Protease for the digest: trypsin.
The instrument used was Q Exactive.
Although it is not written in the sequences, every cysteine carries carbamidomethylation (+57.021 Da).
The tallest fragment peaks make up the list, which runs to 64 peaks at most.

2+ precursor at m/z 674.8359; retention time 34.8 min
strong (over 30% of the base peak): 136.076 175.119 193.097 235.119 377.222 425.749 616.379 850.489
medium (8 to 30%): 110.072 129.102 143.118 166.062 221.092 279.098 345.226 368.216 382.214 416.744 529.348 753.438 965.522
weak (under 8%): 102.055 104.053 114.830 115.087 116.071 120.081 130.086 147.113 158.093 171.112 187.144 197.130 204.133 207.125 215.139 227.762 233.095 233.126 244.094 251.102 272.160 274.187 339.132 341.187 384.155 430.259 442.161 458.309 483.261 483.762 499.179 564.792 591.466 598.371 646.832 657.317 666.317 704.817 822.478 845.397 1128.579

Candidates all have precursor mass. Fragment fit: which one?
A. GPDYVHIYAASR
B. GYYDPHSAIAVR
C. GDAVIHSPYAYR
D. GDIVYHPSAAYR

Choose B, GYYDPHSAIAVR.

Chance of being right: 99%
Explained peaks:
H immonium: 110.07
Y immonium: 136.08
internal AV-CO: 143.12
y1-NH3: 158.09
internal AV: 171.11
y1: 175.12
a2: 193.10
internal PH-CO: 207.13
b2: 221.09
internal PH: 235.12
internal YD-CO: 251.10
internal SAI: 272.16
y2: 274.19
internal YD: 279.10
y3: 345.23
y7-H2O++: 368.22
y7++: 377.22
b3: 384.16
y8-H2O++: 416.74
y8++: 425.75
internal YYD: 442.16
y4: 458.31
y9++: 483.26
y9++ M+1: 483.76
b4: 499.18
y5: 529.35
y10++: 564.79
y6-H2O: 598.37
y6: 616.38
prec-NH3++: 666.32
y7: 753.44
y8: 850.49
y9: 965.52
y10: 1128.58